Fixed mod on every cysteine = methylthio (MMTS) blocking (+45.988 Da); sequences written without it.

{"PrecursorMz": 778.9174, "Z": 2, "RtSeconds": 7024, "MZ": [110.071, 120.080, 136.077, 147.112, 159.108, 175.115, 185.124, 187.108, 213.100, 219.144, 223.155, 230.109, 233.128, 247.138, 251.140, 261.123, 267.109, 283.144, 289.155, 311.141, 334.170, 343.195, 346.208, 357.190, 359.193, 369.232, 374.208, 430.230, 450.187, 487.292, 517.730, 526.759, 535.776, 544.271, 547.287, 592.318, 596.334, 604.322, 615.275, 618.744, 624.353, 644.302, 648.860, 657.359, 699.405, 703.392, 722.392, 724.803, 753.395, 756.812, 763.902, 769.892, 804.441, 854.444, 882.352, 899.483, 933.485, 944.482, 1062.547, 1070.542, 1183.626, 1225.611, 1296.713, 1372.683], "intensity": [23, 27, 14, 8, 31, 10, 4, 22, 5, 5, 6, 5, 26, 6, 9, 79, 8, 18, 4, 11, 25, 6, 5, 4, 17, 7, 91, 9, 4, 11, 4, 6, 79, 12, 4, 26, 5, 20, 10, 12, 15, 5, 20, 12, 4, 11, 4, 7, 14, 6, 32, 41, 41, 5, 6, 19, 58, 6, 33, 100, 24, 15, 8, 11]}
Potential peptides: {"(+26)-SFLIHETVGMAGIR": "moderate"}
Measured neutral mass: 1555.820 Da
Identified fragments: {"immonium H": 110.071, "immonium F": 120.080, "a2": 233.128, "b2": 261.123, "HE internal": 267.109, "b3": 374.208, "b4": 487.292, "y10^2": 535.776, "y11^2": 592.318, "y6": 604.322, "b5": 624.353, "y12^2": 648.860, "y7": 703.392, "y13^2": 722.392, "b6": 753.395, "y8": 804.441, "b7": 854.444, "y9": 933.485, "y10": 1070.542, "y11": 1183.626, "y12": 1296.713}

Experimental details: Sample source (organism): Heligmosomoides polygyrus bakeri. Conditions of this sample: material: excretory-secretory products; time: L4 stage (6 days post infection). Cleavage enzyme: trypsin. The mass spectrometer was LTQ Orbitrap Elite.